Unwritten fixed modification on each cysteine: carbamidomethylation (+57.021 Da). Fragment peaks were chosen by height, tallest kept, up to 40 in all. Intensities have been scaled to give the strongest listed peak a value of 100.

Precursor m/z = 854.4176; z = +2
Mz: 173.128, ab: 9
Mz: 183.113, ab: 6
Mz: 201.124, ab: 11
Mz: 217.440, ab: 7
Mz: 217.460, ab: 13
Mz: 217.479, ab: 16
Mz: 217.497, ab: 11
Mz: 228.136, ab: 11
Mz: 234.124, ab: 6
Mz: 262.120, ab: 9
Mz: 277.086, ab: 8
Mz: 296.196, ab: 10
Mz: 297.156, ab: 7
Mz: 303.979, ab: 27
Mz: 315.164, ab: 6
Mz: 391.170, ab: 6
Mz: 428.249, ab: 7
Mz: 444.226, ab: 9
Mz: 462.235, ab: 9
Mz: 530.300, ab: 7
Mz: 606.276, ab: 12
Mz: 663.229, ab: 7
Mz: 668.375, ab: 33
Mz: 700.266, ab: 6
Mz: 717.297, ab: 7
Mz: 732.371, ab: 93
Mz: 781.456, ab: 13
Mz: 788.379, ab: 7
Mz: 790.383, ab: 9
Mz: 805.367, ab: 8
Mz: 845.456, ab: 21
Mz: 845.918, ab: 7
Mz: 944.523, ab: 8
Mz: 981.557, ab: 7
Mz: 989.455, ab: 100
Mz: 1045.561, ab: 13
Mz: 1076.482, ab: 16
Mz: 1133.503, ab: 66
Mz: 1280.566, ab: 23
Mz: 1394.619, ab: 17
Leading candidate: LSINFGSPSAQEDSQK 90%
PTMs: none; Molecular formula: C72H114N20O28; Cleavages seen: 8 of 15; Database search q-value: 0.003; Protein: Guanine nucleotide-binding protein G(T) subunit alpha-2 isoform X1 (gnat2, A0AC58G638); Protein's organism: Danio rerio; Termini: one end was not made by the enzyme; Residues whose order the peaks leave open: L1-S2, P8-S9, A10-Q11, E12-K16
Annotation:
173.128	a2
183.113	b2-H2O
201.124	b2
228.136	internal IN
234.124	internal NF-CO
262.120	internal NF
296.196	b3-H2O
297.156	internal SIN-H2O
315.164	internal SIN
428.249	b4
462.235	internal SINF
606.276	y5
717.297	y6-NH3
805.367	y7
989.455	y9
1076.482	y10
1133.503	y11
1280.566	y12
1394.619	y13

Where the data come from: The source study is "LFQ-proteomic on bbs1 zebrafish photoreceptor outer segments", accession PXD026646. Source species: Danio rerio. Sample conditions: material: photoreceptor outer segments (retina); genotype: wild type sibling; time: adult, 5 months; extract: sucrose gradient enriched outer segments. Enzyme: trypsin. Note that the data were acquired on Q Exactive HF with HCD fragmentation.